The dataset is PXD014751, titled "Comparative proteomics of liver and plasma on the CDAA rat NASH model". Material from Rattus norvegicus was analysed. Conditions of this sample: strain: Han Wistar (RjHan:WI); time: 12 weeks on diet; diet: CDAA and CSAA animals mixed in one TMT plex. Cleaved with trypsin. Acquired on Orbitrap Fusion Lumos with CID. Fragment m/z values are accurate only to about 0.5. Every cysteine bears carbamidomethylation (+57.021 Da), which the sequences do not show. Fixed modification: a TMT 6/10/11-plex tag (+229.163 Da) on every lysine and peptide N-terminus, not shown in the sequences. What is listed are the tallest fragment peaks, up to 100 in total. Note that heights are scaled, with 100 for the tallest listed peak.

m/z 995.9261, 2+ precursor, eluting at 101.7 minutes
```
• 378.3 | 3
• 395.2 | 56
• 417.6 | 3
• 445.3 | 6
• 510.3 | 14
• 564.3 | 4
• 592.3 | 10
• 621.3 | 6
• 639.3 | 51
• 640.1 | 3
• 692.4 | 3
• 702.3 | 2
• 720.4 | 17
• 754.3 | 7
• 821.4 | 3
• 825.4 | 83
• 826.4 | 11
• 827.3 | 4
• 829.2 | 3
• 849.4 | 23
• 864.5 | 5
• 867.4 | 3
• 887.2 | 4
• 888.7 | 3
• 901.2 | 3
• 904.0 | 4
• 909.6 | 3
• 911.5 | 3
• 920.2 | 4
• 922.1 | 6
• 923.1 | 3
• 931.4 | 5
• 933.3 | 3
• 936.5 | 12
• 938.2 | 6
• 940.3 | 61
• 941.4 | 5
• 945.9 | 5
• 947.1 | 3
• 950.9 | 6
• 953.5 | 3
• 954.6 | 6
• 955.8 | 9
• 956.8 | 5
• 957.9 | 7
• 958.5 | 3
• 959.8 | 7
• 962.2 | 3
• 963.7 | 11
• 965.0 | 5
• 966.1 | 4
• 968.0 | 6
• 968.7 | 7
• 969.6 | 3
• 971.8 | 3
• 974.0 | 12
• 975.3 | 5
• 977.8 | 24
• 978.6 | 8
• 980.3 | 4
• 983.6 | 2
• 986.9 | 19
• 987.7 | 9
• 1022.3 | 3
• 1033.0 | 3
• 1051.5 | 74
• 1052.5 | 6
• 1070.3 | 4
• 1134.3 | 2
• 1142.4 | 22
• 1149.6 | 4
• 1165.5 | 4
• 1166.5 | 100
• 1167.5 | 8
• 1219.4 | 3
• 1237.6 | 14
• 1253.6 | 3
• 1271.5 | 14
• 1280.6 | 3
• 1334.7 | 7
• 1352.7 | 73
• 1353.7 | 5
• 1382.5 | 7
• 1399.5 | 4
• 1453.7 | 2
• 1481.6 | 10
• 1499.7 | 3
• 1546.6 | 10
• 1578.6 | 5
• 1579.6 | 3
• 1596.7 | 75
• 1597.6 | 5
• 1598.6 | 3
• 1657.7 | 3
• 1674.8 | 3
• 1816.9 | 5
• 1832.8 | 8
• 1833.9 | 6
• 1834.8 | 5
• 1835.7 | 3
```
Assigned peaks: 395.2 y3 | 510.3 y4 | 639.3 y5 | 754.3 y6 | 825.4 y7 | 940.3 y8 | 1142.4 y10 | 1271.5 y11 | 1399.5 y12 | 1546.6 y13 | 1674.8 y14 | 445.3 b2 | 592.3 b3 | 720.4 b4 | 849.4 b5 | 936.5 b6 | 1051.5 b7 | 1166.5 b8 | 1237.6 b9 | 1352.7 b10 | 1481.6 b11 | 1596.7 b12 | 1816.9 b14 | 621.3 y5-H2O | 1382.5 y12-NH3 | 702.3 b4-H2O | 1149.6 b8-NH3 | 1578.6 b12-H2O | 564.3 a3 | 692.4 a4 | 821.4 a5 | 1453.7 a11 | 986.9 precursor-H2O++ | 640.1 y5 isotope | 826.4 y7 isotope | 941.4 y8 isotope | 1052.5 b7 isotope | 1167.5 b8 isotope | 1353.7 b10 isotope | 1597.6 b12 isotope
Assignment: SQFQESDDADEDYGR - 99%
Calculated mass: 1989.8391 Da
Error: -0.7 ppm
Cleavages seen: 13 of 14
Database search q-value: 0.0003
Neutral mass: 1989.838 Da
Termini: one end was not made by the enzyme
Residues whose order the peaks leave open: Y13-G14